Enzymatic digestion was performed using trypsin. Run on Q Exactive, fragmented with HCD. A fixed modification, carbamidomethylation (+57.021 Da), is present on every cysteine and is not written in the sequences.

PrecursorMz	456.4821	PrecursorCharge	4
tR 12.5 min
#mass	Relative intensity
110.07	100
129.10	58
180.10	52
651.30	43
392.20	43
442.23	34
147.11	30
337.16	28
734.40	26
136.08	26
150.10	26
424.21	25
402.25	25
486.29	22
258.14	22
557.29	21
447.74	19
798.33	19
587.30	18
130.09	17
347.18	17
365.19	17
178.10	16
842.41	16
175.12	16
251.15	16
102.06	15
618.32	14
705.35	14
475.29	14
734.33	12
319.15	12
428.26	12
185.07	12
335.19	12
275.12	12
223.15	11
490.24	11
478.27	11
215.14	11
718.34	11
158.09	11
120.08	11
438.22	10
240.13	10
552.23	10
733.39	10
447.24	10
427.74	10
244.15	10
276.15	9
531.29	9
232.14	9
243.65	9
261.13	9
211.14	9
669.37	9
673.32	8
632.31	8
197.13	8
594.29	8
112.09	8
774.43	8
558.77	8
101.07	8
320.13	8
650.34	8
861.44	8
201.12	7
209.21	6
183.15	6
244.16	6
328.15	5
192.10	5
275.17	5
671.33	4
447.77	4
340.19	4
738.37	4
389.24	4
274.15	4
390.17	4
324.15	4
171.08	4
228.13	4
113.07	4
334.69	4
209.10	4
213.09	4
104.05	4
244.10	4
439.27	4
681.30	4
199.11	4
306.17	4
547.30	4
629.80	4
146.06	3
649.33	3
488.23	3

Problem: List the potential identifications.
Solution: HLNLSAAHHHSSEGLGR [firm, 99%]

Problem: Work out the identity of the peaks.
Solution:
- Imm-E, 102.06
- Imm-H, 110.07
- Imm-R-NH3, 112.09
- y1-NH3+, 158.09
- y1+, 175.12
- a2+, 223.15
- internal-GLG, 228.13
- y2+, 232.14
- b2+, 251.15
- b5-H2O++, 274.15
- b3-H2O+, 347.18
- b3+, 365.19
- y4+, 402.25
- b4+, 478.27
- y9++, 490.24
- y5+, 531.29
- b5-H2O+, 547.30
- y10++, 558.77
- y11++, 594.29
- y6+, 618.32
- y12++, 629.80
- y13++, 673.32
- y7+, 705.35
- y8+, 842.41

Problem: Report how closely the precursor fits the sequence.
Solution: Compared with the calculated m/z (456.4818), the error amounts to +0.6 ppm.

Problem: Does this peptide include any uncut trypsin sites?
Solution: No missed cleavages.

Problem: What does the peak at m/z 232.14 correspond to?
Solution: m/z 232.14 is labelled y2+, which refers to the last 2 residues (GR), charge 1+.

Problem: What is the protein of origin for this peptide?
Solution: F-box/LRR-repeat protein 18 (FBXL18, Q96ME1), residues 387 to 403.